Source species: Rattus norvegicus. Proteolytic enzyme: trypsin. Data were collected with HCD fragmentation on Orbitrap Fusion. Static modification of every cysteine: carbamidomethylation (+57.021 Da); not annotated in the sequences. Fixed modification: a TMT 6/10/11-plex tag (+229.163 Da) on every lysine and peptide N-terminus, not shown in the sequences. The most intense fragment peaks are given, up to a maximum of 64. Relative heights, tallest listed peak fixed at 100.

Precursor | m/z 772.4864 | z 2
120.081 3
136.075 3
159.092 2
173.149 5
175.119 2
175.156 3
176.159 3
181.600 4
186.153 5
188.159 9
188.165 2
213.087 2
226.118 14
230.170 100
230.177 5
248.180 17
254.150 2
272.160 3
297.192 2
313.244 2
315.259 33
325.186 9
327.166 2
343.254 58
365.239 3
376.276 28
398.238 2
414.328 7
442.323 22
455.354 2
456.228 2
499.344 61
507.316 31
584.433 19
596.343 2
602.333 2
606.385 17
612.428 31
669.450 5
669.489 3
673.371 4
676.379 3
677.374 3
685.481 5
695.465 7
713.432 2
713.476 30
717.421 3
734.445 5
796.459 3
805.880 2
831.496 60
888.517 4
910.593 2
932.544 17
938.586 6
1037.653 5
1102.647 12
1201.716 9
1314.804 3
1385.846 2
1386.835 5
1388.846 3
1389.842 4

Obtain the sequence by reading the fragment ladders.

The precursor has m/z 772.4864 and charge 2+, which gives a neutral mass of 1542.958 Da.

Series: y; read from: C-terminus; start: water plus a proton (19.018):
y1 376.276: +357.258 = K(+229.16)
y2 507.316: +131.040 = M
y3 606.385: +99.069 = V
y4 734.445: +128.060 = Q
y5 831.496: +97.051 = P
y6 932.544: +101.048 = T
y8 1102.647: +170.103 = a gap consistent with A + V, or G + L/I
y9 1201.716: +99.069 = V
Remaining mass between the last y ion and MH+: 342.25 = L/I with the terminal +229.16

b ions, from the N-terminus, starting at a proton (1.007):
b1 343.254: +342.247 = L/I with the terminal +229.16
b2 442.323: +99.069 = V
b3 499.344: +57.021 = G
b4 612.428: +113.084 = L/I
b5 713.476: +101.048 = T
b7 938.586: +225.110 = a gap consistent with P + Q
b8 1037.653: +99.067 = V
The gap from the last b ion to the whole peptide (MH+, less water) is 488.30, which corresponds to a gap consistent with K(+229.16) + M

Result: LVGITPQVMK, 1542.957 Da (calculated). These steps cannot tell L from I.

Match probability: 0.99
Fragment annotation:
230.170	cleaved tag
499.344	b3
831.496	y5
343.254	b1
315.259	a1
612.428	b4
507.316	y2
713.476	b5
376.276	y1
442.323	b2
584.433	a4
606.385	y3
932.544	y6
226.118	int. PQ
1102.647	y8
1201.716	y9
325.186	int. PQV
414.328	a2
695.465	b5-H2O
938.586	b7
1037.653	b8
685.481	a5
734.445	y4
717.421	y4-NH3
272.160	int. GIT
327.166	int. TPQ
456.228	int. PQVM
254.150	int. GIT-H2O
910.593	a7